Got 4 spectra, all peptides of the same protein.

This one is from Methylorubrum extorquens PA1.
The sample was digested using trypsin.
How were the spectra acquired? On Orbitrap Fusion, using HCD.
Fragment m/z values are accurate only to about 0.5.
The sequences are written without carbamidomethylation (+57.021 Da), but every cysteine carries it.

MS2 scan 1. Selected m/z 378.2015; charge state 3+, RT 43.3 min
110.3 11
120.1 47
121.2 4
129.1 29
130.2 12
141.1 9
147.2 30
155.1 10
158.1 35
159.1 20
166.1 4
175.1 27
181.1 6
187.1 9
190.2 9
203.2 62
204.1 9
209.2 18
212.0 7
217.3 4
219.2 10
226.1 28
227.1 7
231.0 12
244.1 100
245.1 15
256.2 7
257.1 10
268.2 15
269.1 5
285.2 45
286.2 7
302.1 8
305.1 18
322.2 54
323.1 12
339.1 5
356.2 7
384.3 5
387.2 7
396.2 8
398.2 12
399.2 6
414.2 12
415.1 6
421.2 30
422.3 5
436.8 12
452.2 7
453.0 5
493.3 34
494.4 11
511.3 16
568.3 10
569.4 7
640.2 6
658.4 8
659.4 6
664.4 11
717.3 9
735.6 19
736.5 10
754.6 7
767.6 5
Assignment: LFHAGADVFR
Posterior probability: 99%
Competing matches: none in contention
Ions assigned: 120.1 imm F, 158.1 y1-NH3, 175.1 y1, 305.1 y2-NH3, 322.2 y2, 398.2 b3, 421.2 y3, 422.3 y3 iso1, 436.8 y8^2, 664.4 y6, 717.3 y7-H2O

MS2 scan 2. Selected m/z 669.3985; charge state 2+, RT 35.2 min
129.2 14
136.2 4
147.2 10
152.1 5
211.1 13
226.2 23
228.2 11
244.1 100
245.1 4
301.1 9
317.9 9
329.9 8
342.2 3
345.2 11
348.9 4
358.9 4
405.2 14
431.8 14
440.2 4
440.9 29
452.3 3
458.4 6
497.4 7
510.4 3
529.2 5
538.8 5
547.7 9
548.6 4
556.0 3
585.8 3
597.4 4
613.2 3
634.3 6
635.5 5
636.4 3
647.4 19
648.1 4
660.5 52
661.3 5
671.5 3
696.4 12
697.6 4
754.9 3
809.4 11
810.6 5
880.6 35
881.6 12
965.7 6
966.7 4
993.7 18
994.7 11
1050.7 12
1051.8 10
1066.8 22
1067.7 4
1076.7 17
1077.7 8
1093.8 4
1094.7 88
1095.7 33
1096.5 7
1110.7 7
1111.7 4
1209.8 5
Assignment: ARPNASVIALTPK
Posterior probability: 99%
Competing matches: none in contention
Ions assigned: 129.2 y1-H2O, 147.2 y1, 211.1 b2-NH3, 226.2 y2-H2O, 228.2 b2, 244.1 y2, 345.2 y3, 440.9 b9^2, 458.4 y4, 510.4 b5, 529.2 y5, 556.0 y11^2, 597.4 b6, 660.5 precursor-H2O^2, 696.4 b7, 809.4 b8, 880.6 b9, 881.6 b9 iso1, 965.7 a10, 993.7 b10, 994.7 b10 iso1, 1076.7 b11-H2O, 1077.7 b11-H2O iso1, 1093.8 y11-NH3, 1094.7 b11, 1095.7 b11 iso1, 1110.7 y11, 1111.7 y11 iso1

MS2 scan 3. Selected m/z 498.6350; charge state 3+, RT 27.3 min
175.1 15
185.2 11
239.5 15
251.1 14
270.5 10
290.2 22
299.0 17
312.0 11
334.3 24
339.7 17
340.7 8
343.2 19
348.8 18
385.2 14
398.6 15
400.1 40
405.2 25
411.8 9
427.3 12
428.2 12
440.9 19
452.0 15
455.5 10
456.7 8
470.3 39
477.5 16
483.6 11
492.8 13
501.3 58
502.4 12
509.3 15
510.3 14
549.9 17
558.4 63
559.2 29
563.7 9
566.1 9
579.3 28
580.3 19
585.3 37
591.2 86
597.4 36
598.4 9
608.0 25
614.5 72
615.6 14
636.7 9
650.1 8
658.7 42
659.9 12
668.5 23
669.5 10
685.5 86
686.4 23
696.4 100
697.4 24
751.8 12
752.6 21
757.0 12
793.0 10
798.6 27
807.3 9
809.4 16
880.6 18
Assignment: ARPNASVIALTPKR
Posterior probability: 99%
Competing matches: none in contention
Ions assigned: 175.1 y1, 348.8 b7^2, 400.1 y7^2, 501.3 y4, 502.4 y4 iso1, 579.3 b6-H2O, 585.3 y11^2, 597.4 b6, 598.4 b6 iso1, 614.5 y5, 615.6 y5 iso1, 685.5 y6, 686.4 y6 iso1, 696.4 b7, 697.4 b7 iso1, 798.6 y7, 809.4 b8, 880.6 b9 or y8-NH3

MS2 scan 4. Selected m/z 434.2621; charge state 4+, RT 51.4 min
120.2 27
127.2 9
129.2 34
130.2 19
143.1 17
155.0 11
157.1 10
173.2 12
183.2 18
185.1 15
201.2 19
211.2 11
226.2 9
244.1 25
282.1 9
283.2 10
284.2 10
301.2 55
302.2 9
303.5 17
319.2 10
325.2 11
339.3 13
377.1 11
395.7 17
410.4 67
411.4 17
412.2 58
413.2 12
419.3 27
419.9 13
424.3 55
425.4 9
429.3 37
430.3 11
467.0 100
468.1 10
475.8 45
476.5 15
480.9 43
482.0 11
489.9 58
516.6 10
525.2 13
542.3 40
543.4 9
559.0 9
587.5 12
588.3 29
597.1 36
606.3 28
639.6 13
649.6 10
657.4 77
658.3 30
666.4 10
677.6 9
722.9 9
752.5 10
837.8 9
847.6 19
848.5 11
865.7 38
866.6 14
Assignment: EAKRPIGILVDLQGPK
Posterior probability: 99%
Competing matches: none in contention
Ions assigned: 129.2 y1-H2O, 173.2 a2, 183.2 b2-H2O, 201.2 b2, 226.2 y2-H2O, 244.1 y2, 284.2 y3-NH3, 301.2 y3, 424.3 b8-H2O^2, 429.3 y4, 430.3 y4 iso1, 480.9 b9-H2O^2, 489.9 b9^2, 542.3 y5, 543.4 y5 iso1, 597.1 b11^2, 657.4 y6, 658.3 y6 iso1, 752.5 b7, 865.7 b8, 866.6 b8 iso1

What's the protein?
Pyruvate kinase (pyk, A0A1S1P7P5).

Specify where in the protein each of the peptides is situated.
LFHAGADVFR (26-35), EAKRPIGILVDLQGPK (59-74), ARPNASVIALTPK (389-401), ARPNASVIALTPKR (389-402).

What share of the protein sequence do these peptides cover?
40 of the 478 residues, or 8%.